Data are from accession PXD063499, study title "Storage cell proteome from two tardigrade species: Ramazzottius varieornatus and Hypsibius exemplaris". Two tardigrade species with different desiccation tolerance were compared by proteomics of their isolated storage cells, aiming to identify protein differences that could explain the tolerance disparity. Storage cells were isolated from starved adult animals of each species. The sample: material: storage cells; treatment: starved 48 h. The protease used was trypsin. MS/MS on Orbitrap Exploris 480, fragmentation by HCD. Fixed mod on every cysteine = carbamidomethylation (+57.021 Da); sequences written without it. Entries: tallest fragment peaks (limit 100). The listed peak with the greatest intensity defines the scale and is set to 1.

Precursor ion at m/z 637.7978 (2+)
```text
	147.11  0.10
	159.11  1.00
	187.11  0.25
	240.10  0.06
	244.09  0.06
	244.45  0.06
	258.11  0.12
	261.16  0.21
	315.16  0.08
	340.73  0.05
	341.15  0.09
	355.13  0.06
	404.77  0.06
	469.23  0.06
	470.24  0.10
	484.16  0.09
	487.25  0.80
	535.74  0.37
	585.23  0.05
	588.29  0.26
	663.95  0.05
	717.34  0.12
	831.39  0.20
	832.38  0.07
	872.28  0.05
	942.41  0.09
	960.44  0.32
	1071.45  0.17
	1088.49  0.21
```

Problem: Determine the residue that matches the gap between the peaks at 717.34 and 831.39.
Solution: Measured gap 114.05 versus residue mass 114.04: a match to asparagine (N).

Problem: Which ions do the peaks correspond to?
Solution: 147.11 y_1 +K, 261.16 y_2 +N, 487.25 y_4 +PE, 588.29 y_5 +T, 717.34 y_6 +E, 831.39 y_7 +N, 960.44 y_8 +E, 1088.49 y_9 +Q, 187.11 b_2 +SV, 315.16 b_3 +Q, 469.23 y_4-H2O, 942.41 y_8-H2O, 1071.45 y_9-NH3, 535.74 y_9-H2O 2+, 159.11 a_2, 240.10 int. QE-H2O, 244.09 int. EN, 258.11 int. QE, 341.15 int. PEN

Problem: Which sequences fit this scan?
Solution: SVQENETPENK 0.99